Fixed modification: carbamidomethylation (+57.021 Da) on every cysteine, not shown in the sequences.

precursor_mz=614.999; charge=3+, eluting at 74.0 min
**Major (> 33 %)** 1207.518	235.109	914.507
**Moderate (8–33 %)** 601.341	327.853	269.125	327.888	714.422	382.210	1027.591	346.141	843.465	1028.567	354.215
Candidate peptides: {"DFTAPGNIIAEIAQLNR": "probable"}
Modified residues: none | Elemental formula: C81H131N23O26 | Calculated monoisotopic mass: 1841.9636 Da | Bonds covered: 5 of 16 | Measured neutral mass: 1841.975 Da
Matched peaks: a2+ 235.109, y8+ 914.507, y5+ 601.341, internal PGN 269.125, y6+ 714.422, internal PGNI 382.210, y9+ 1027.591, b3-H2O+ 346.141, y7+ 843.465

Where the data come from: Digested with trypsin. Precursors were fragmented using HCD; instrument: Q Exactive.